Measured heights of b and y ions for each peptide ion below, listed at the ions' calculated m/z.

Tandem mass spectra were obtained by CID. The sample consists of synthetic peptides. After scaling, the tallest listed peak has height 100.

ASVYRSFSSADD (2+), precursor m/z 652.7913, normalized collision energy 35
* 249.072 ... 18 [y2]
* 258.145 ... 2 [b3]
* 320.109 ... 8 [y3]
* 407.141 ... 11 [y4]
* 421.208 ... 2 [b4]
* 449.725 ... 1 [b8++]
* 493.241 ... 4 [b9++]
* 494.173 ... 20 [y5]
* 524.223 ... 1 [y9++]
* 528.759 ... 5 [b10++]
* 573.757 ... 19 [y10++]
* 577.309 ... 39 [b5]
* 586.273 ... 100 [b11++]
* 617.273 ... 2 [y11++]
* 641.241 ... 5 [y6]
* 664.341 ... 8 [b6]
* 728.273 ... 14 [y7]
* 811.410 ... 59 [b7]
* 884.374 ... 11 [y8]
* 898.442 ... 42 [b8]
* 985.474 ... 19 [b9]
* 1047.438 ... 18 [y9]
* 1056.511 ... 45 [b10]
* 1146.506 ... 3 [y10]
* 1171.538 ... 1 [b11]
* 1233.538 ... 1 [y11]

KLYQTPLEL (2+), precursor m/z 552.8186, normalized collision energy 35
* 242.186 ... 4 [b2]
* 261.145 ... 7 [y2]
* 267.158 ... 1 [b4++]
* 317.682 ... 1 [b5++]
* 366.208 ... 2 [b6++]
* 374.229 ... 1 [y3]
* 405.250 ... 8 [b3]
* 422.750 ... 6 [b7++]
* 471.281 ... 45 [y4]
* 487.271 ... 100 [b8++]
* 533.308 ... 23 [b4]
* 572.329 ... 24 [y5]
* 634.356 ... 42 [b5]
* 700.388 ... 5 [y6]
* 731.409 ... 1 [b6]
* 844.493 ... 36 [b7]
* 863.451 ... 5 [y7]
* 973.535 ... 47 [b8]
* 976.535 ... 1 [y8]

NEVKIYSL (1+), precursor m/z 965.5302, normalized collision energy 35
* 343.161 ... 43 [b3]
* 382.197 ... 1 [y3]
* 471.256 ... 17 [b4]
* 495.281 ... 1 [y4]
* 584.340 ... 98 [b5]
* 623.376 ... 31 [y5]
* 722.445 ... 33 [y6]
* 747.404 ... 100 [b6]
* 834.436 ... 57 [b7]
* 851.487 ... 3 [y7]

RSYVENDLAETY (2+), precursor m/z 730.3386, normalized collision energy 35
* 244.140 ... 1 [b2]
* 283.129 ... 18 [y2]
* 375.182 ... 1 [b6++]
* 407.204 ... 1 [b3]
* 412.171 ... 4 [y3]
* 432.696 ... 1 [b7++]
* 483.209 ... 3 [y4]
* 489.238 ... 2 [b8++]
* 506.272 ... 6 [b4]
* 524.757 ... 8 [b9++]
* 596.293 ... 3 [y5]
* 635.315 ... 4 [b5]
* 639.802 ... 100 [b11++]
* 711.320 ... 1 [y6]
* 749.358 ... 3 [b6]
* 825.362 ... 2 [y7]
* 864.385 ... 6 [b7]
* 954.405 ... 4 [y8]
* 977.469 ... 27 [b8]
* 1048.506 ... 32 [b9]
* 1053.474 ... 1 [y9]
* 1177.548 ... 55 [b10]
* 1216.537 ... 1 [y10]
* 1278.596 ... 3 [b11]

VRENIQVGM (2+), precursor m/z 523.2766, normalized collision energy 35
* 150.058 ... 6 [y1]
* 207.080 ... 41 [y2]
* 250.135 ... 1 [b4++]
* 256.177 ... 5 [b2]
* 306.148 ... 41 [y3]
* 370.706 ... 9 [b6++]
* 385.219 ... 2 [b3]
* 420.240 ... 45 [b7++]
* 434.207 ... 29 [y4]
* 448.751 ... 54 [b8++]
* 473.742 ... 2 [y8++]
* 499.262 ... 5 [b4]
* 547.291 ... 2 [y5]
* 612.346 ... 37 [b5]
* 661.334 ... 1 [y6]
* 740.405 ... 90 [b6]
* 790.376 ... 4 [y7]
* 839.473 ... 100 [b7]
* 896.495 ... 24 [b8]
* 946.477 ... 1 [y8]

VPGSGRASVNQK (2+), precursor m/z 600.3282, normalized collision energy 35
* 197.128 ... 1 [b2]
* 275.171 ... 1 [y2]
* 313.174 ... 1 [b7++]
* 341.182 ... 3 [b4]
* 356.690 ... 2 [b8++]
* 389.214 ... 4 [y3]
* 398.203 ... 1 [b5]
* 401.730 ... 2 [y7++]
* 430.241 ... 3 [y8++]
* 463.246 ... 4 [b10++]
* 473.757 ... 2 [y9++]
* 488.283 ... 1 [y4]
* 502.268 ... 21 [y10++]
* 550.794 ... 100 [y11++]
* 575.315 ... 5 [y5]
* 625.342 ... 1 [b7]
* 646.352 ... 6 [y6]
* 712.374 ... 6 [b8]
* 802.453 ... 1 [y7]
* 811.442 ... 14 [b9]
* 859.474 ... 5 [y8]
* 925.485 ... 14 [b10]
* 946.506 ... 2 [y9]
* 1003.528 ... 14 [y10]
* 1053.544 ... 11 [b11]
* 1100.581 ... 1 [y11]

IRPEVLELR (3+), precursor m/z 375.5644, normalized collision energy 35
* 135.600 ... 1 [b2++]
* 144.605 ... 1 [y2++]
* 175.119 ... 3 [y1]
* 184.126 ... 1 [b3++]
* 209.126 ... 2 [y3++]
* 248.648 ... 3 [b4++]
* 265.668 ... 65 [y4++]
* 270.192 ... 7 [b2]
* 288.203 ... 28 [y2]
* 298.182 ... 47 [b5++]
* 315.203 ... 7 [y5++]
* 354.724 ... 60 [b6++]
* 367.245 ... 1 [b3]
* 417.246 ... 100 [y3]
* 419.245 ... 20 [b7++]
* 428.250 ... 11 [y7++]
* 475.787 ... 2 [b8++]
* 496.288 ... 26 [b4]
* 506.301 ... 3 [y8++]
* 530.330 ... 47 [y4]
* 595.356 ... 66 [b5]
* 629.398 ... 2 [y5]
* 708.440 ... 4 [b6]
* 758.441 ... 1 [y6]
* 837.483 ... 1 [b7]

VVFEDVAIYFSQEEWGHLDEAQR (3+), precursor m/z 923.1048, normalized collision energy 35
* 303.178 ... 1 [y2]
* 346.213 ... 2 [b3]
* 374.215 ... 1 [y3]
* 434.717 ... 1 [y7++]
* 463.228 ... 4 [y8++]
* 475.255 ... 2 [b4]
* 503.257 ... 2 [y4]
* 556.268 ... 2 [y9++]
* 590.282 ... 6 [b5]
* 618.284 ... 2 [y5]
* 620.789 ... 2 [y10++]
* 685.310 ... 2 [y11++]
* 689.350 ... 8 [b6]
* 731.368 ... 2 [y6]
* 749.339 ... 5 [y12++]
* 760.388 ... 9 [b7]
* 792.856 ... 19 [y13++]
* 866.390 ... 34 [y14++]
* 868.427 ... 3 [y7]
* 873.472 ... 16 [b8]
* 925.449 ... 1 [y8]
* 947.921 ... 78 [y15++]
* 1004.463 ... 44 [y16++]
* 1018.973 ... 1 [b17++]
* 1036.535 ... 8 [b9]
* 1039.982 ... 73 [y17++]
* 1075.515 ... 1 [b18++]
* 1089.516 ... 13 [y18++]
* 1111.528 ... 2 [y9]
* 1147.030 ... 30 [y19++]
* 1183.603 ... 5 [b10]
* 1197.550 ... 1 [b20++]
* 1211.551 ... 32 [y20++]
* 1240.571 ... 2 [y10]
* 1270.635 ... 2 [b11]
* 1285.085 ... 100 [y21++]
* 1334.619 ... 4 [y22++]
* 1398.694 ... 1 [b12]
* 1497.672 ... 1 [y12]
* 1527.737 ... 1 [b13]
* 1584.704 ... 1 [y13]
* 1656.779 ... 1 [b14]
* 1842.859 ... 1 [b15]

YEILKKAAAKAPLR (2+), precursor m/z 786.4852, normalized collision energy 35
* 288.203 ... 1 [y2]
* 293.113 ... 31 [b2]
* 363.735 ... 1 [y7++]
* 385.256 ... 11 [y3]
* 399.253 ... 4 [y8++]
* 406.197 ... 32 [b3]
* 456.293 ... 28 [y4]
* 459.276 ... 1 [b8++]
* 463.301 ... 6 [y9++]
* 519.281 ... 12 [b4]
* 527.348 ... 14 [y10++]
* 583.890 ... 34 [y11++]
* 584.388 ... 34 [y5]
* 594.361 ... 3 [b11++]
* 640.432 ... 46 [y12++]
* 647.376 ... 5 [b5]
* 655.425 ... 31 [y6]
* 699.429 ... 2 [b13++]
* 704.954 ... 3 [y13++]
* 726.462 ... 44 [y7]
* 775.471 ... 11 [b6]
* 797.499 ... 87 [y8]
* 846.508 ... 15 [b7]
* 917.545 ... 15 [b8]
* 925.594 ... 100 [y9]
* 988.583 ... 15 [b9]
* 1053.689 ... 33 [y10]
* 1116.678 ... 18 [b10]
* 1166.773 ... 7 [y11]
* 1187.715 ... 12 [b11]
* 1279.857 ... 2 [y12]
* 1284.767 ... 1 [b12]
* 1397.851 ... 6 [b13]

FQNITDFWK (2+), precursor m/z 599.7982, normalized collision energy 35
* 276.134 ... 33 [b2]
* 298.147 ... 1 [y4++]
* 333.192 ... 5 [y2]
* 390.177 ... 10 [b3]
* 405.213 ... 1 [y6++]
* 462.235 ... 1 [y7++]
* 480.261 ... 12 [y3]
* 503.261 ... 14 [b4]
* 526.264 ... 6 [y8++]
* 595.287 ... 2 [y4]
* 604.309 ... 1 [b5]
* 696.335 ... 41 [y5]
* 719.336 ... 5 [b6]
* 809.419 ... 17 [y6]
* 866.404 ... 3 [b7]
* 923.462 ... 100 [y7]
* 1051.521 ... 1 [y8]
* 1052.484 ... 5 [b8]

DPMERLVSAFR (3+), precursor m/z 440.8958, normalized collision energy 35
* 175.119 ... 1 [y1]
* 197.116 ... 1 [y3++]
* 213.087 ... 6 [b2]
* 240.632 ... 3 [y4++]
* 290.166 ... 3 [y5++]
* 315.139 ... 4 [b5++]
* 322.187 ... 5 [y2]
* 344.127 ... 3 [b3]
* 346.708 ... 1 [y6++]
* 371.681 ... 18 [b6++]
* 393.224 ... 7 [y3]
* 421.215 ... 51 [b7++]
* 424.759 ... 12 [y7++]
* 464.731 ... 5 [b8++]
* 473.170 ... 2 [b4]
* 480.257 ... 69 [y4]
* 489.280 ... 45 [y8++]
* 500.250 ... 1 [b9++]
* 554.800 ... 100 [y9++]
* 573.784 ... 1 [b10++]
* 579.325 ... 9 [y5]
* 603.327 ... 5 [y10++]
* 629.271 ... 4 [b5]
* 692.409 ... 1 [y6]
* 742.355 ... 12 [b6]
* 841.424 ... 2 [b7]
* 928.456 ... 1 [b8]
* 999.493 ... 1 [b9]

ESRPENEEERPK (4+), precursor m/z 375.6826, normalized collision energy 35
* 122.586 ... 1 [y2++]
* 134.094 ... 1 [y3+++]
* 147.113 ... 1 [y1]
* 200.637 ... 2 [y3++]
* 217.082 ... 1 [b2]
* 235.622 ... 1 [b4++]
* 244.166 ... 3 [y2]
* 263.136 ... 1 [y6+++]
* 265.158 ... 21 [y4++]
* 301.151 ... 13 [y7+++]
* 329.680 ... 26 [y5++]
* 344.165 ... 1 [y8+++]
* 357.164 ... 3 [b6++]
* 376.516 ... 1 [y9+++]
* 394.201 ... 35 [y6++]
* 400.267 ... 1 [y3]
* 421.686 ... 1 [b7++]
* 428.549 ... 9 [y10+++]
* 451.222 ... 100 [y7++]
* 451.872 ... 69 [b11+++]
* 457.560 ... 2 [y11+++]
* 470.236 ... 2 [b4]
* 486.207 ... 2 [b8++]
* 515.744 ... 14 [y8++]
* 529.309 ... 2 [y4]
* 564.270 ... 4 [y9++]
* 599.278 ... 1 [b5]
* 628.779 ... 1 [b10++]
* 642.321 ... 1 [y10++]
* 658.352 ... 1 [y5]
* 677.305 ... 1 [b11++]
* 713.321 ... 1 [b6]
* 787.394 ... 1 [y6]